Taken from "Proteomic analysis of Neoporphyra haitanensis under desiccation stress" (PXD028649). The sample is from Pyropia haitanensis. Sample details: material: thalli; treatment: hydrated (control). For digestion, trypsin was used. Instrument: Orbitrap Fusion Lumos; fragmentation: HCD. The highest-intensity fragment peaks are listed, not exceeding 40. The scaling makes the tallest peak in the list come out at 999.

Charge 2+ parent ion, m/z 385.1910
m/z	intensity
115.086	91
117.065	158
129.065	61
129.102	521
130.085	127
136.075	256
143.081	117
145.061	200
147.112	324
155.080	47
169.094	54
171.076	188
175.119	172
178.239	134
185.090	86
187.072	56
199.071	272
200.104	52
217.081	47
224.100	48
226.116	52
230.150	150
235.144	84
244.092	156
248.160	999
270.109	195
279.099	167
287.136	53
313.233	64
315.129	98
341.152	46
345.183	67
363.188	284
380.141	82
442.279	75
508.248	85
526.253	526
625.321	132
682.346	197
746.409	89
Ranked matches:
1. SGVYDTK | high, 99%
PTMs: none
Elemental formula: C33H52N8O13
Theoretical neutral mass: 768.3654 Da
Matched intensity: 69%
Bond coverage: 6 of 6
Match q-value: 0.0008
Observed mass: 768.367 Da
Residues whose order the peaks leave open: none
Fragment assignments:
115.086	91	unassigned
117.065	158	a2
129.065	61	unassigned
129.102	521	y1-H2O
130.085	127	y1-NH3
136.075	256	immonium Y
143.081	117	unassigned
145.061	200	b2
147.112	324	y1
155.080	47	unassigned
169.094	54	unassigned
171.076	188	unassigned
175.119	172	unassigned
178.239	134	unassigned
185.090	86	unassigned
187.072	56	unassigned
199.071	272	internal DT-H2O
200.104	52	unassigned
217.081	47	internal DT
224.100	48	unassigned
226.116	52	b3-H2O
230.150	150	y2-H2O
235.144	84	unassigned
244.092	156	unassigned
248.160	999	y2
270.109	195	unassigned
279.099	167	internal YD
287.136	53	unassigned
313.233	64	unassigned
315.129	98	unassigned
341.152	46	unassigned
345.183	67	y3-H2O
363.188	284	y3
380.141	82	unassigned
442.279	75	unassigned
508.248	85	y4-H2O
526.253	526	y4
625.321	132	y5
682.346	197	y6
746.409	89	unassigned